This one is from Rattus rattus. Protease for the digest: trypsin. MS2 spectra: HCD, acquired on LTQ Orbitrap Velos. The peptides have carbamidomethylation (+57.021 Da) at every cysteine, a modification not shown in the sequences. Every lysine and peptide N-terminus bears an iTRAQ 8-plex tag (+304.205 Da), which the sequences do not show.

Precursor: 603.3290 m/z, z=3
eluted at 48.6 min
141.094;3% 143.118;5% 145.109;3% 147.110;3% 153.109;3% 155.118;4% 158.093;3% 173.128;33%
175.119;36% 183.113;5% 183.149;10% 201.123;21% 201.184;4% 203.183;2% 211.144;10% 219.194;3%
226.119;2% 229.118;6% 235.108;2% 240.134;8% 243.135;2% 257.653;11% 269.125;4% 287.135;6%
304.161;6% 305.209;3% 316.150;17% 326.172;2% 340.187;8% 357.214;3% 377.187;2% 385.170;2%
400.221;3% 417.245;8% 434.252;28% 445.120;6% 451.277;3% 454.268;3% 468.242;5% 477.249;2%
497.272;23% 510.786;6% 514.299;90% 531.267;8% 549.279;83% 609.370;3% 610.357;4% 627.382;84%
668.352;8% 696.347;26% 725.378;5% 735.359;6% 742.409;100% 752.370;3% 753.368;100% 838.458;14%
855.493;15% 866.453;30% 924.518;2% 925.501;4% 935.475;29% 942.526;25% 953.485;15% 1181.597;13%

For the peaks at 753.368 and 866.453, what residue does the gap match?
Observed 113.085, residue mass 113.084, matched to leucine or isoleucine (L/I).

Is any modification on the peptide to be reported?
No modification to report.

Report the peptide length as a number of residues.
A total of 13 residues.

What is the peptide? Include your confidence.
EDFGLSIDIPLER
Reliability: 99%
Alternative assignments: none close

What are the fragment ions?
158.093 → y1-NH3
173.128 → int LS-CO
175.119 → y1
183.113 → int LS-H2O
183.149 → int IP-CO
201.123 → int LS
211.144 → int IP
229.118 → int ID
243.135 → int LE
257.653 → y4++
287.135 → y2-NH3
304.161 → y2
305.209 → tag ion
316.150 → int SID
326.172 → int DIP
340.187 → int PLE
400.221 → y3-NH3
417.245 → y3
434.252 → b1
497.272 → y4-NH3
514.299 → y4
531.267 → b2-H2O
549.279 → b2
609.370 → y5-H2O
610.357 → y5-NH3
627.382 → y5
668.352 → a3
696.347 → b3
725.378 → y6-NH3
735.359 → b4-H2O
742.409 → y6
753.368 → b4
838.458 → a5
855.493 → y7
866.453 → b5
924.518 → y8-H2O
925.501 → y8-NH3
935.475 → b6-H2O
942.526 → y8
953.485 → b6
1181.597 → b8

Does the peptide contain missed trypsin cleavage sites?
Zero.

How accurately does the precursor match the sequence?
The calculated m/z equals 603.3296; accordingly, the error equals -1.0 ppm.

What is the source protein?
U6 small nuclear RNA (adenine-(43)-N(6))-methyltransferase (Mettl16, D3Z9M1, Rattus norvegicus), residues 62 to 74.